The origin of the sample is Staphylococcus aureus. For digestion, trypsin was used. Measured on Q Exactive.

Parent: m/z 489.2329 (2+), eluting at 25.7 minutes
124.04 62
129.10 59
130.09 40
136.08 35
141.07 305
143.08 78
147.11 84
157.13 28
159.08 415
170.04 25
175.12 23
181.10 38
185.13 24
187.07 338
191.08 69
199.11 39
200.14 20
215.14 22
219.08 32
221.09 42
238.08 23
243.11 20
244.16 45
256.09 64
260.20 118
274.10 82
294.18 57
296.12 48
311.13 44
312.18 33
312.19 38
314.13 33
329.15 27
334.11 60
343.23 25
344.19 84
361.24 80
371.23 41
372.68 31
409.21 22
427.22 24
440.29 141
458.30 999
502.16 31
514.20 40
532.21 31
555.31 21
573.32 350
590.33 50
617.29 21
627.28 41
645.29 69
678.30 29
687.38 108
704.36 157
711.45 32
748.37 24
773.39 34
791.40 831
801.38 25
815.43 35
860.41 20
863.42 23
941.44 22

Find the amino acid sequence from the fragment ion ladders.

Given a precursor m/z of 489.2329 and a charge of 2+, the neutral mass equals 976.451 Da.

We read the y series from the C-terminus, starting from water plus a proton (19.018):
y1 147.11: +128.09 = K
y2 260.20: +113.09 = L/I
y3 361.24: +101.04 = T
y4 458.30: +97.06 = P
y5 573.32: +115.02 = D
y6 704.36: +131.04 = M
y7 791.40: +87.04 = S
Gap between the last y ion and the whole peptide (MH+): 186.06 = a gap (could be A + D, or E + G, in either order)

b series, N-terminal end first, starting from the mass of a proton (1.007):
b(n) 187.07: +186.06 = a gap (could be W, or A + D, or E + G, in either order)
b(n) 274.10: +87.03 = S

These steps get as far as <gap 186.06>SMDPTLK, leaving the gaps open. Mass does not tell L from I, so L stands for either.

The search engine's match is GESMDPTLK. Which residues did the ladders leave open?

- GE: calculated 186.064, observed 186.06
The whole peptide comes to 976.454 Da, against 976.451 measured.

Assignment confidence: 99%
Peak labels: 129.10 [y1-18], 130.09 [y1-17], 147.11 [y1], 159.08 [a2], 181.10 [int. PT-18], 187.07 [b2], 191.08 [int. SM-28], 199.11 [int. PT], 215.14 [int. TL], 219.08 [int. SM], 256.09 [b3-18], 260.20 [y2], 274.10 [b3], 294.18 [int. PTL-18], 296.12 [int. DPT-18], 312.19 [int. PTL], 314.13 [int. DPT], 334.11 [int. SMD], 343.23 [y3-18], 361.24 [y3], 427.22 [int. DPTL], 440.29 [y4-18], 458.30 [y4], 502.16 [b5-18], 555.31 [y5-18], 573.32 [y5], 704.36 [y6], 773.39 [y7-18], 791.40 [y7]